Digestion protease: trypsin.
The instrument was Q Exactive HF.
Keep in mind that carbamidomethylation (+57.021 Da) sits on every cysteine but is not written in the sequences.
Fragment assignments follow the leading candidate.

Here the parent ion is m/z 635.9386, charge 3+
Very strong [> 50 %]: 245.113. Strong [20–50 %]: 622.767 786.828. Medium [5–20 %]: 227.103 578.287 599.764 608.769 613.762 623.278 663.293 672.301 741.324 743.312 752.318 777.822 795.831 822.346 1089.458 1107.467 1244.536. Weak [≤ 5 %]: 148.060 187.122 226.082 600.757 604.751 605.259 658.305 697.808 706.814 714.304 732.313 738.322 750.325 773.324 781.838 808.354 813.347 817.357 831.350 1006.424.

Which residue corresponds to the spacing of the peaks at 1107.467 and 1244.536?
The separation is 137.069, consistent with histidine (H) at residue mass 137.059.

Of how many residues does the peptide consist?
The peptide is 17 residues long.

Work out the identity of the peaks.
148.060 -> y1, 226.082 -> b2-H2O, 227.103 -> y2-H2O, 245.113 -> y2, 613.762 -> b11-H2O²⁺, 622.767 -> b11²⁺, 663.293 -> b12-H2O²⁺, 672.301 -> b12²⁺, 743.312 -> b13-H2O²⁺, 752.318 -> b13²⁺, 786.828 -> b14-H2O²⁺, 795.831 -> b14²⁺, 822.346 -> b15-H2O²⁺, 831.350 -> b15²⁺, 1006.424 -> b9, 1089.458 -> b10-H2O, 1107.467 -> b10, 1244.536 -> b11

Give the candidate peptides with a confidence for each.
ENGGDRETFTHVCSAPE
ID confidence: 99%

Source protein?
Mucin-2 (Muc2, Q80Z19), residues 1312 to 1328.

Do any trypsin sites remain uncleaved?
Count: 1. Location: after R6.

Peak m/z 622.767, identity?
At m/z 622.767 the ion is b11²⁺, which denotes the first 11 residues (ENGGDRETFTH), charge 2+.

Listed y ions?
y1 and y2.